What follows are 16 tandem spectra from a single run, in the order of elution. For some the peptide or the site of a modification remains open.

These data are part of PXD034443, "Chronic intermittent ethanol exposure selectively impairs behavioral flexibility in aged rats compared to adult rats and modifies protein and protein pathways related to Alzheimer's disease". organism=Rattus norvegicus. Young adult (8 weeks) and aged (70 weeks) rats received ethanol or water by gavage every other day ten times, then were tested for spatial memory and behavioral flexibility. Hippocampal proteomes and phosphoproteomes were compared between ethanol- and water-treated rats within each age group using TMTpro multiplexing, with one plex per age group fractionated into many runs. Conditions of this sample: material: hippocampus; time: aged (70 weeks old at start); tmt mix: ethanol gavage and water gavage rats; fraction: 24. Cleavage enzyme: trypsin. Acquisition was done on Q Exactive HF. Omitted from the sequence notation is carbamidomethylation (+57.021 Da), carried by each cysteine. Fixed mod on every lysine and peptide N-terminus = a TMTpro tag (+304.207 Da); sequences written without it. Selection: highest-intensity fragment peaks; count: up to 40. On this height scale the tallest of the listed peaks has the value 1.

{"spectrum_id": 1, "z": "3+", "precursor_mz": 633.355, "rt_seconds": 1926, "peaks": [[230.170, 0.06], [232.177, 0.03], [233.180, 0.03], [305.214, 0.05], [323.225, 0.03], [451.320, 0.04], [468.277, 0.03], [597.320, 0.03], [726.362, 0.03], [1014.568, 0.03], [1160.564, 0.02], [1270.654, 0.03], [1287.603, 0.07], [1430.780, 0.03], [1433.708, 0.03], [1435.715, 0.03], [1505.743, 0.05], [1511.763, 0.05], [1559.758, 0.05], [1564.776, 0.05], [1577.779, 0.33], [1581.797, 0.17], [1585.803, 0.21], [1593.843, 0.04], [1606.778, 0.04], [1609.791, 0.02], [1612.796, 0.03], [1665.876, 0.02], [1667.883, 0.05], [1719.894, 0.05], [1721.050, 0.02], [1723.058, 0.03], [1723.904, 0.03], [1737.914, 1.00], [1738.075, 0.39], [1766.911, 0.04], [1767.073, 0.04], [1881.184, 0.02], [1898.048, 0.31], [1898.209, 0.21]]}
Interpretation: YEECKEK
Confidence in the match: 0.90
Competing matches: none in contention
Order taken from the database: C4-E6
Annotation: 305.214 (tag ion), 451.320 (y1), 468.277 (b1), 597.320 (b2), 726.362 (b3), 1430.780 (y6), 1898.048 (precursor)

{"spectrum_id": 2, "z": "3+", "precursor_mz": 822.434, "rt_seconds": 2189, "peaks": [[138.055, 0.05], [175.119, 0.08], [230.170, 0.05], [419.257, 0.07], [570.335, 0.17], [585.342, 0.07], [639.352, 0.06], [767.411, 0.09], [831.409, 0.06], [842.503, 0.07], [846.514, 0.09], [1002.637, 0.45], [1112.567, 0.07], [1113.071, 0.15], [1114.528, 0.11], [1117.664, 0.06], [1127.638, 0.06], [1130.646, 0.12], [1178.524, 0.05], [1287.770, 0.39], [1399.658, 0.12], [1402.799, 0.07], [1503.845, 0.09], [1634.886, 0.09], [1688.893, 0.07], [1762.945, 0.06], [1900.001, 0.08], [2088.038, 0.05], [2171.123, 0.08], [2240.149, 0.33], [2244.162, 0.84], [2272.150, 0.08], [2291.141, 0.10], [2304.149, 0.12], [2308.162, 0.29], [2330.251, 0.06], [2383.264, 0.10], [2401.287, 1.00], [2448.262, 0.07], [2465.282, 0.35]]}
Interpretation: NM[+15.9949]HQMTDGLDKPGQIR
Confidence in the match: 0.99
Competing matches: none in contention
Species: Rattus norvegicus; Order taken from the database: G8-L9, P12-I15
Annotation: 175.119 (y1), 419.257 (b1), 570.335 (y5), 639.352 (b3-CH4SO), 767.411 (b4-CH4SO), 831.409 (b4), 1002.637 (y6), 1114.528 (b7-CH4SO), 1117.664 (y7), 1178.524 (b7), 1287.770 (y9), 1399.658 (b10-CH4SO), 1402.799 (y10), 1503.845 (y11), 1634.886 (y12), 1762.945 (y13), 1900.001 (y14), 2465.282 (precursor)

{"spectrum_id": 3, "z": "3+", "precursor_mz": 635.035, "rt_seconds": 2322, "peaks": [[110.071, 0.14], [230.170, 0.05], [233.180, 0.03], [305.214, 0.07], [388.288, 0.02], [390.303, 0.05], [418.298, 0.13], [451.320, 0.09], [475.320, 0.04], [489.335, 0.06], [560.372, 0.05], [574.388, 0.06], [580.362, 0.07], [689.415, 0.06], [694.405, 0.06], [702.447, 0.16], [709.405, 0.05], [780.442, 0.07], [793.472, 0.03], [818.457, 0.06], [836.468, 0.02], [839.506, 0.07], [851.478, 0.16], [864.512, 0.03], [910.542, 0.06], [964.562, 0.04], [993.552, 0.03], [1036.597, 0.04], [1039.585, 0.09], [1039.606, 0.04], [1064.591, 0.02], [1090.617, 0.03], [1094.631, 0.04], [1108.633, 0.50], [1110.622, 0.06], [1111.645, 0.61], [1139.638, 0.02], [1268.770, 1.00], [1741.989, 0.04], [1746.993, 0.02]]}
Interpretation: GLVQHAEAVNEK
Confidence in the match: 0.95
Competing matches: none in contention
Order taken from the database: G1-L2
Annotation: 110.071 (immonium H), 305.214 (tag ion), 451.320 (y1), 475.320 (b2), 574.388 (b3), 580.362 (y2), 694.405 (y3), 702.447 (b4), 793.472 (y4), 839.506 (b5), 864.512 (y5), 910.542 (b6), 993.552 (y6), 1039.585 (b7), 1064.591 (y7), 1110.622 (b8)

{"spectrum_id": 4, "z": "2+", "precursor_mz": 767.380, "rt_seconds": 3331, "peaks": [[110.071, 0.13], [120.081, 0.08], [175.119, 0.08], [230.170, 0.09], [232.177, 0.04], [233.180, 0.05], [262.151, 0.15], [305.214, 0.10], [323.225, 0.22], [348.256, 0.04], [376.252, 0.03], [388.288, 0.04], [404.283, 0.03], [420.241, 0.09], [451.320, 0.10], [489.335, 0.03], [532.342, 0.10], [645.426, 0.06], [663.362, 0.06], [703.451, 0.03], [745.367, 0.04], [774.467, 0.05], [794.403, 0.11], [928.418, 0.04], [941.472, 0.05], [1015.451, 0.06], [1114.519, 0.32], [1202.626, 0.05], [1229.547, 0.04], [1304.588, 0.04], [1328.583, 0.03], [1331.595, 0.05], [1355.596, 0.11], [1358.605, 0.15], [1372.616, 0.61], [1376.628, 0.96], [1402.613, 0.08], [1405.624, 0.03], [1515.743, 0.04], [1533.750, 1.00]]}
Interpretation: DVSGMFTTESR
Confidence in the match: 0.99
Competing matches: none in contention
Order taken from the database: T7-E9
Annotation: 120.081 (immonium F), 175.119 (y1), 262.151 (y2), 305.214 (tag ion), 420.241 (b1), 663.362 (b4), 794.403 (b5), 928.418 (y8), 941.472 (b6), 1015.451 (y9), 1114.519 (y10), 1533.750 (precursor)

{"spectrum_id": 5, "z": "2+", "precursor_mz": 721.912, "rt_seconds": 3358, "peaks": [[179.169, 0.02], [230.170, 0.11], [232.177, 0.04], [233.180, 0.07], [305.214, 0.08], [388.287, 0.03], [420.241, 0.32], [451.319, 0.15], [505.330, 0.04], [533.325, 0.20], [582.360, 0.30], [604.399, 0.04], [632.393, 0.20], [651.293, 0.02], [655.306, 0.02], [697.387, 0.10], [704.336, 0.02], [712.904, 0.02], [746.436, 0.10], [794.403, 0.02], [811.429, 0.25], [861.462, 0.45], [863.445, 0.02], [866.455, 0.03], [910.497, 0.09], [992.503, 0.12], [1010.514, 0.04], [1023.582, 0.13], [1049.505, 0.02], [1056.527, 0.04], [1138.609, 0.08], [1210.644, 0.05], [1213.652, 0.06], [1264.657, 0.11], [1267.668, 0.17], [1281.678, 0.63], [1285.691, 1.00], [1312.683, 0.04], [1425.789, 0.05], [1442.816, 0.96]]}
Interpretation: DLVNDMK
Confidence in the match: 0.99
Competing matches: none in contention
Species: Rattus norvegicus; Order taken from the database: none
Annotation: 305.214 (tag ion), 420.241 (b1), 451.319 (y1), 505.330 (a2), 533.325 (b2), 582.360 (y2), 604.399 (a3), 632.393 (b3), 697.387 (y3), 712.904 (precursor-H2O^2+), 746.436 (b4), 794.403 (y4-NH3), 811.429 (y4), 861.462 (b5), 910.497 (y5), 992.503 (b6), 1023.582 (y6), 1442.816 (precursor)

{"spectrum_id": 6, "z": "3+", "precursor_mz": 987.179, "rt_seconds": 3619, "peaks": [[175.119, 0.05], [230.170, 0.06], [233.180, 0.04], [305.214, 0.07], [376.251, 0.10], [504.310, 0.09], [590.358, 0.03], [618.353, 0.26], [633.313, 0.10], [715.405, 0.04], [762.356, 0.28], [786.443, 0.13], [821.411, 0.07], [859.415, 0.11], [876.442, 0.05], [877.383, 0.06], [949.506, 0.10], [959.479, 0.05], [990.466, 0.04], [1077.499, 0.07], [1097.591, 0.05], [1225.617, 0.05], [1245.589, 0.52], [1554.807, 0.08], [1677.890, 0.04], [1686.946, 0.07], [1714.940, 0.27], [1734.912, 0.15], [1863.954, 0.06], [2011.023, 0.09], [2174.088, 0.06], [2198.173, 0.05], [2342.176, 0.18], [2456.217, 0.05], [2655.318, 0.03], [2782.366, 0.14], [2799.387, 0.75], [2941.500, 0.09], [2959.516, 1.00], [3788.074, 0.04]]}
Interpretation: AQNPAYFEGKPASLDEGAMAGAR
Confidence in the match: 0.99
Competing matches: none in contention
Species: Rattus norvegicus; Order taken from the database: P11-A12, G17-A22
Annotation: 175.119 (y1), 305.214 (tag ion), 376.251 (b1), 504.310 (b2), 590.358 (a3), 618.353 (b3), 633.313 (y7), 715.405 (b4), 762.356 (y8), 786.443 (b5), 877.383 (y9), 949.506 (b6), 990.466 (y10), 1077.499 (y11), 1225.617 (b8), 1245.589 (y13), 1677.890 (y14), 1686.946 (a10), 1714.940 (b10), 1734.912 (y15), 1863.954 (y16), 2011.023 (y17), 2174.088 (y18), 2198.173 (b15), 2342.176 (y20), 2456.217 (y21), 2959.516 (precursor)

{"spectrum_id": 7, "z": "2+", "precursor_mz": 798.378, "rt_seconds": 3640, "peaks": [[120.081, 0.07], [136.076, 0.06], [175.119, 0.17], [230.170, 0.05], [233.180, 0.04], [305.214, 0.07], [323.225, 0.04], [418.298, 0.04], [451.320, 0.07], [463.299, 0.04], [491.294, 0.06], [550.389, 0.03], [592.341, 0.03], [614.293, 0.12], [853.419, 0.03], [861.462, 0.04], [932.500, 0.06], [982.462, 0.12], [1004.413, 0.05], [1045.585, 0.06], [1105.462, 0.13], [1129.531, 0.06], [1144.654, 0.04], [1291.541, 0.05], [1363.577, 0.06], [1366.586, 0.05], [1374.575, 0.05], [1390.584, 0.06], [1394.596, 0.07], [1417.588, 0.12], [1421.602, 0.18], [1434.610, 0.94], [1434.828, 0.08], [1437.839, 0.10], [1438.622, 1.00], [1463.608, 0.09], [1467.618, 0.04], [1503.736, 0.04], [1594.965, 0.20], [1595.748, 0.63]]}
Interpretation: WTCTEFYER
Confidence in the match: 0.99
Competing matches: none in contention
Species: Rattus norvegicus; Order taken from the database: C3-T4, Y7-E8
Annotation: 120.081 (immonium F), 136.076 (immonium Y), 175.119 (y1), 305.214 (tag ion), 463.299 (a1), 491.294 (b1), 592.341 (b2), 614.293 (y4), 853.419 (b4), 982.462 (b5), 1004.413 (y7), 1105.462 (y8), 1129.531 (b6), 1595.748 (precursor)
Probable co-eluting peptide: IEANEALVK/2 at m/z 797.99, with 451.320 (y1), 550.389 (y2), 861.462 (b5), 932.500 (b6), 1045.585 (b7), 1144.654 (b8)

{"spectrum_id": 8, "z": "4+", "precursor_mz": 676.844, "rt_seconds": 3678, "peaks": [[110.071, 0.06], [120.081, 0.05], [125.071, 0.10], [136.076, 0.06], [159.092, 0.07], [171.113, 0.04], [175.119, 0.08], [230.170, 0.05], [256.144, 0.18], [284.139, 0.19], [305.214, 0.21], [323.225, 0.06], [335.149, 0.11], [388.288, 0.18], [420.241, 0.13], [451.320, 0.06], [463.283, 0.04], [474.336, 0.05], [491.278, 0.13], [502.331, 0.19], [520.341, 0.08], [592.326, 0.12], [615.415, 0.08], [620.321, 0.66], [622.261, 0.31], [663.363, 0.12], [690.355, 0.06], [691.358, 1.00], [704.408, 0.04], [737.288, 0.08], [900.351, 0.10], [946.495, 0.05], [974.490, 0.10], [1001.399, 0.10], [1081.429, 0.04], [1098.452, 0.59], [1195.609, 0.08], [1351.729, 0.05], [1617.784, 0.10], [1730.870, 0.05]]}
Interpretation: DAEAPWLSKPTYDSAECR
Confidence in the match: 0.99
Competing matches: none in contention
Order taken from the database: P5-W6, S8-K9, S14-E16
Annotation: 136.076 (immonium Y), 159.092 (immonium W), 175.119 (y1), 256.144 (PW-CO internal), 284.139 (PW internal), 305.214 (tag ion), 335.149 (y2), 420.241 (b1), 463.283 (a2), 491.278 (b2), 502.331 (SK-H2O internal), 520.341 (SK internal), 592.326 (a3), 620.321 (b3), 622.261 (y5), 663.363 (a4), 691.358 (b4), 737.288 (y6), 900.351 (y7), 946.495 (a6), 974.490 (b6), 1001.399 (y8), 1081.429 (y9-NH3), 1098.452 (y9), 1617.784 (y11), 1730.870 (y12)

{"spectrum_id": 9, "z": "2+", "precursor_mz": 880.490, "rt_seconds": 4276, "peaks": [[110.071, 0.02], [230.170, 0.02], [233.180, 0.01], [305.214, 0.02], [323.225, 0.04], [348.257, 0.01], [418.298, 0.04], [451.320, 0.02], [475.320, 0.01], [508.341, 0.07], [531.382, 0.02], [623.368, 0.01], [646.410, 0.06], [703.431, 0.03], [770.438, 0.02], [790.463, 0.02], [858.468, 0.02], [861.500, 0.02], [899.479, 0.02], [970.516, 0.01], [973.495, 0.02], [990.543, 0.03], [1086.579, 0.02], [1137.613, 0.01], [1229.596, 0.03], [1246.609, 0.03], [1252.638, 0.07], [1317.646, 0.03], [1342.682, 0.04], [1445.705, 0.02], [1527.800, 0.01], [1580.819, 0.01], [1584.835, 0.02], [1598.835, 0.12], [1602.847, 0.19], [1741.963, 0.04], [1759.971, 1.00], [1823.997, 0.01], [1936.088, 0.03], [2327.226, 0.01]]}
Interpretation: LLDGSAEFDGK
Confidence in the match: 0.99
Competing matches: none in contention
Species: Rattus norvegicus; Order taken from the database: none
Annotation: 305.214 (tag ion), 418.298 (b1), 451.320 (y1), 508.341 (y2), 531.382 (b2), 623.368 (y3), 646.410 (b3), 703.431 (b4), 770.438 (y4), 790.463 (b5), 861.500 (b6), 899.479 (y5), 970.516 (y6), 990.543 (b7), 1137.613 (b8), 1229.596 (y9), 1252.638 (b9), 1342.682 (y10), 1759.971 (precursor)

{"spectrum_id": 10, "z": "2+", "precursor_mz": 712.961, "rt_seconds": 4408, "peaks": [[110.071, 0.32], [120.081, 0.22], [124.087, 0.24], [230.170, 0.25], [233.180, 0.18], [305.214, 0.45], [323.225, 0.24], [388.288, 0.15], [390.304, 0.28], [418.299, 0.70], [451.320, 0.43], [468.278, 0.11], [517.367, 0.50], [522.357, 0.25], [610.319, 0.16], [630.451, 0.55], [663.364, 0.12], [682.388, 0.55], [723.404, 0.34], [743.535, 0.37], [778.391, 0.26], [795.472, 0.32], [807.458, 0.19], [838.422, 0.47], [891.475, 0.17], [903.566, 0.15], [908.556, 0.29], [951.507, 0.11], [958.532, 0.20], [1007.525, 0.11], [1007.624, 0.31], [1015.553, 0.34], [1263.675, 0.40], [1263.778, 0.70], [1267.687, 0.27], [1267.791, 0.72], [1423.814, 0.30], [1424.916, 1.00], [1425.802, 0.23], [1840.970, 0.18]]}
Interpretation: IVLICAK
Confidence in the match: 0.99
Competing matches: none in contention
Species: Rattus norvegicus; Order taken from the database: none
Annotation: 305.214 (tag ion), 390.304 (a1), 418.299 (b1), 451.320 (y1), 517.367 (b2), 522.357 (y2), 630.451 (b3), 682.388 (y3), 743.535 (b4), 795.472 (y4), 903.566 (b5), 908.556 (y5), 1007.624 (y6), 1424.916 (precursor)

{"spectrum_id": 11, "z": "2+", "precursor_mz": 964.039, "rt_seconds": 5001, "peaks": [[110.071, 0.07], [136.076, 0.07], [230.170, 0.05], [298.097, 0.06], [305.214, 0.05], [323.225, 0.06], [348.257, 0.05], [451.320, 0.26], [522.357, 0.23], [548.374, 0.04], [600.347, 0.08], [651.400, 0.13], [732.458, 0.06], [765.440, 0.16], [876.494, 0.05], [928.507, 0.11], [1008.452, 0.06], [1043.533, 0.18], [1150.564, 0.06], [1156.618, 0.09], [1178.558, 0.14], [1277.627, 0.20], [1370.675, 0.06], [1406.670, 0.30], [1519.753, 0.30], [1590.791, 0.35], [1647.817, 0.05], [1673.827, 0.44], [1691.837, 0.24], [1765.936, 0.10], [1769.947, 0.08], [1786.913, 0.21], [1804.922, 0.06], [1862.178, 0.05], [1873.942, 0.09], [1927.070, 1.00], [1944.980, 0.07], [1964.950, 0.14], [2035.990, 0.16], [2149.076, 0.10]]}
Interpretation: DEPDTSLVALMK
Confidence in the match: 0.60
Competing matches: ARGVPETFNEAK (0.15)
Different peptides fit this precursor.
Annotation (top candidate): 305.214 (tag ion), 451.320 (y1), 1927.070 (precursor)

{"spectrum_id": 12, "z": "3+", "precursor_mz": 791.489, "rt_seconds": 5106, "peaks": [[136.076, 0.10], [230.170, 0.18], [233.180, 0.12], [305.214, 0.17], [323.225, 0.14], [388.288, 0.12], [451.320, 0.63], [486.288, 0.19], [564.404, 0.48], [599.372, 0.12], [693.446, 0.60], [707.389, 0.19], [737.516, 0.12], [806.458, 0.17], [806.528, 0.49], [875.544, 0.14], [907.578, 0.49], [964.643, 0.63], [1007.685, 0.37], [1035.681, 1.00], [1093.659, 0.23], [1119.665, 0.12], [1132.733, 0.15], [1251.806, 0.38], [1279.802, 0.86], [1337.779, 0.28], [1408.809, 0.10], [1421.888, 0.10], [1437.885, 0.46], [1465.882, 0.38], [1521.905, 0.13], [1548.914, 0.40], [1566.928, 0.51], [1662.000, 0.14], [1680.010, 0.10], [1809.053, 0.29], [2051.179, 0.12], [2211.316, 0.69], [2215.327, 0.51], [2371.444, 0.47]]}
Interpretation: KLNAPFWTIELK
Confidence in the match: 0.99
Competing matches: none in contention
Species: Rattus norvegicus; Order taken from the database: L2-N3
Annotation: 305.214 (tag ion), 451.320 (y1), 564.404 (y2), 693.446 (y3), 737.516 (b1), 806.528 (y4), 907.578 (y5), 964.643 (b3), 1007.685 (a4), 1035.681 (b4), 1093.659 (y6), 1132.733 (b5), 1251.806 (a6), 1279.802 (b6), 1337.779 (y8), 1408.809 (y9), 1437.885 (a7), 1465.882 (b7), 1548.914 (b8-H2O), 1566.928 (b8), 1662.000 (b9-H2O), 1680.010 (b9), 1809.053 (b10)

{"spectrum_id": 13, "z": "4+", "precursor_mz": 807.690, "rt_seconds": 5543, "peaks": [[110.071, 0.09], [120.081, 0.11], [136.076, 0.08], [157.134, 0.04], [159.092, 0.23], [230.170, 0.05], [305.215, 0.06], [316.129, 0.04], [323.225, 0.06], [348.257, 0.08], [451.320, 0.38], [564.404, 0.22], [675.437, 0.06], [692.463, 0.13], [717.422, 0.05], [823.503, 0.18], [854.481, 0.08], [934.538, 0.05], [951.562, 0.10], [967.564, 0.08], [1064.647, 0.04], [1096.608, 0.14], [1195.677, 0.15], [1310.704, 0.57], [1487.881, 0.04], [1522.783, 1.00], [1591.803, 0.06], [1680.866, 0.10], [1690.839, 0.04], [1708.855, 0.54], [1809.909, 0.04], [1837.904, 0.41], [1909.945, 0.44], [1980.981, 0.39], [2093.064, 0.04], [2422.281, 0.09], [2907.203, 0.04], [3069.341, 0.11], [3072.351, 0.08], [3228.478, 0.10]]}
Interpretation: QVGQHIEVDPDWEAAIAIQMQLK
Confidence in the match: 0.99
Competing matches: none in contention
Order taken from the database: Q1-Q4, P10-D11, A14-I16
Annotation: 110.071 (immonium H), 159.092 (immonium W), 305.215 (tag ion), 316.129 (WE internal), 451.320 (y1), 564.404 (y2), 675.437 (y3-NH3), 692.463 (y3), 717.422 (b4), 823.503 (y4), 854.481 (b5), 934.538 (y5-NH3), 951.562 (y5), 967.564 (b6), 1064.647 (y6), 1096.608 (b7), 1195.677 (b8), 1310.704 (b9), 1522.783 (b11), 1680.866 (a12), 1690.839 (b12-H2O), 1708.855 (b12), 1809.909 (a13), 1837.904 (b13), 2093.064 (b16)

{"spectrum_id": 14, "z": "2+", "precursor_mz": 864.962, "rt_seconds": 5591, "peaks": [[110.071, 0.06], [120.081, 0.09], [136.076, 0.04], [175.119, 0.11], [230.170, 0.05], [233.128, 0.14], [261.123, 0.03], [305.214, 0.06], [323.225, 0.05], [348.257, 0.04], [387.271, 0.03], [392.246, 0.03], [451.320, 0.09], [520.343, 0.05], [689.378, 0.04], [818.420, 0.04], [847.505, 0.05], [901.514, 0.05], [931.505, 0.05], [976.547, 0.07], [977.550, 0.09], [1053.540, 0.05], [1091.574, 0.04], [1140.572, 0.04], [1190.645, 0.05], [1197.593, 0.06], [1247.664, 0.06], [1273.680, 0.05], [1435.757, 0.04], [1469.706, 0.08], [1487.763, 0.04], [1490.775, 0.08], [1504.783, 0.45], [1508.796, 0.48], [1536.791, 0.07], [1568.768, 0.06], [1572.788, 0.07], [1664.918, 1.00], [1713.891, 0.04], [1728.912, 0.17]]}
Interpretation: SM[+15.9949]VDELFAEIVR
Confidence in the match: 0.90
Competing matches: none in contention
Species: Rattus norvegicus; Order taken from the database: L6-E9, I10-V11
Annotation: 120.081 (immonium F), 175.119 (y1), 305.214 (tag ion), 387.271 (y3), 392.246 (b1), 689.378 (b4-CH4SO), 818.420 (b5-CH4SO), 847.505 (y7), 931.505 (b6-CH4SO), 976.547 (y8), 1091.574 (y9), 1190.645 (y10), 1273.680 (y11-CH4SO), 1536.791 (b11-H2O), 1728.912 (precursor)

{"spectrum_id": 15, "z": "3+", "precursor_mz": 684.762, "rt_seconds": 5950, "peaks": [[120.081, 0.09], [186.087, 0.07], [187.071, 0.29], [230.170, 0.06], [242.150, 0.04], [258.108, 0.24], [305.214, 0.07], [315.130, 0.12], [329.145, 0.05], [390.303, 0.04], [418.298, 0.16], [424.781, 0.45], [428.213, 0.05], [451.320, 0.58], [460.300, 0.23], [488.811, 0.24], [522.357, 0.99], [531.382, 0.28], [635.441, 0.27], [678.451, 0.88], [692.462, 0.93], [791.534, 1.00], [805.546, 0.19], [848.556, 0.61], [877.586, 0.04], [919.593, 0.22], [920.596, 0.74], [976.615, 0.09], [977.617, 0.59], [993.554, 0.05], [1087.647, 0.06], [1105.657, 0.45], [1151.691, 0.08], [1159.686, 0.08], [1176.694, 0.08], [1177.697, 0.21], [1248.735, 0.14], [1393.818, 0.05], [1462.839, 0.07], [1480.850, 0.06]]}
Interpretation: ILFLGAGEAALGIAK
Confidence in the match: 0.99
Competing matches: none in contention
Species: Rattus norvegicus; Order taken from the database: none
Annotation: 120.081 (immonium F), 186.087 (GAG internal), 187.071 (GE internal), 242.150 (LGA internal), 258.108 (AGE internal), 305.214 (tag ion), 315.130 (GAGE internal), 329.145 (AGEA internal), 390.303 (a1), 418.298 (b1), 451.320 (y1), 522.357 (y2), 531.382 (b2), 635.441 (y3), 678.451 (b3), 692.462 (y4), 791.534 (b4), 805.546 (y5), 848.556 (b5), 919.593 (b6), 976.615 (b7), 1087.647 (b8-H2O), 1105.657 (b8), 1176.694 (b9)

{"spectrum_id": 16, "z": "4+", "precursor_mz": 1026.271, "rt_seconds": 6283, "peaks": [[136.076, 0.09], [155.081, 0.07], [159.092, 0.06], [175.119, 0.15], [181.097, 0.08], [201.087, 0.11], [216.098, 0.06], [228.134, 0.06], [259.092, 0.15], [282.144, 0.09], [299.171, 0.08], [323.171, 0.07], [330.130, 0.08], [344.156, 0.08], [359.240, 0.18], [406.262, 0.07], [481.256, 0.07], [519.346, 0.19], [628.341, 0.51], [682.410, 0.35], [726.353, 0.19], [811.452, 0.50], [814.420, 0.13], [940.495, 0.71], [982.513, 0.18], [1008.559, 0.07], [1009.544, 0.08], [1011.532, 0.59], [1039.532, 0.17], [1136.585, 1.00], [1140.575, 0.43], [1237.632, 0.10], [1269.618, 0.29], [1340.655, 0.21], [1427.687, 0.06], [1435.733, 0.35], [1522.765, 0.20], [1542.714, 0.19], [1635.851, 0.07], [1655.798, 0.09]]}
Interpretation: TLYEEAEEASDISQQVANLAISPTTPGPAWPGDALR
Confidence in the match: 0.99
Competing matches: none in contention
Species: Rattus norvegicus; Order taken from the database: S13-A20, P23-T24, P28-A29, P31-D33, A34-L35
Annotation: 136.076 (immonium Y), 155.081 (PG internal), 159.092 (immonium W), 175.119 (y1), 201.087 (EA internal), 216.098 (SQ internal), 228.134 (QV internal), 259.092 (EE internal), 299.171 (QVA internal), 323.171 (PGPA internal), 330.130 (EEA internal), 344.156 (SQQ internal), 359.240 (y3), 406.262 (b1), 519.346 (b2), 628.341 (y6), 682.410 (b3), 811.452 (b4), 814.420 (y7), 940.495 (b5), 982.513 (y9), 1011.532 (b6), 1039.532 (y10), 1136.585 (y11), 1140.575 (b7), 1237.632 (y12), 1269.618 (b8), 1340.655 (b9), 1427.687 (b10), 1435.733 (y14), 1522.765 (y15), 1542.714 (b11), 1635.851 (y16), 1655.798 (b12)